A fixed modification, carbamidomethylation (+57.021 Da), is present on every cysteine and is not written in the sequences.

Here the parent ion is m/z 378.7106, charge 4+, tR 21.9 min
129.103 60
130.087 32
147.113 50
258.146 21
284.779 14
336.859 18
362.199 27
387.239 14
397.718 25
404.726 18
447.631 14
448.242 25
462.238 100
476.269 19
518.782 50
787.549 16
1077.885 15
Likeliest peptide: DVRKSHAEIVTEK
Est. probability: 90%
PTMs: none | Chemical formula: C64H110N20O22 | Monoisotopic mass: 1510.8104 Da | Mass error: +1.9 ppm | Matched intensity: 74% | Bonds covered: 5 of 12 | Source protein: Golgin subfamily A member 4-like isoform X1 (LOC113492689, A0A7E5VCV9) | Protein positions: 943-955 | Precursor neutral mass: 1510.813 Da
Peak labels: [(462.238, "b8(2+)"), (129.103, "y1-18"), (518.782, "b9(2+)"), (147.113, "y1"), (130.087, "y1-17"), (362.199, "b6(2+)"), (397.718, "b7(2+)"), (258.146, "y2-18"), (476.269, "y4")]

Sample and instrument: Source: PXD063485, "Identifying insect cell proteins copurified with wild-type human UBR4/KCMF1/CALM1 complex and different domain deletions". Source species: Trichoplusia ni. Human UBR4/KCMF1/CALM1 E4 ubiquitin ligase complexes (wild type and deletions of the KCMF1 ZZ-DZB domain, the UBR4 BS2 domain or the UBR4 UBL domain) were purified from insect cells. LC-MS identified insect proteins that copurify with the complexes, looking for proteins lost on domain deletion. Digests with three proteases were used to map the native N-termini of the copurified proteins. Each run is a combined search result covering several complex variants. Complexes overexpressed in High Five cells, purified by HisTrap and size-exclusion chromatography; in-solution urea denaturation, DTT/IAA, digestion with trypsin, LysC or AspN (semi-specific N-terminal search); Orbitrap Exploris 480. The sample: strain: High Five cells; material: purified recombinant human UBR4/KCMF1/CALM1 complex with copurified insect proteins; extract: HisTrap affinity and size-exclusion purification. Protein digestion was performed with Asp-N. MS instrument: Orbitrap Exploris 480 | fragmentation: HCD.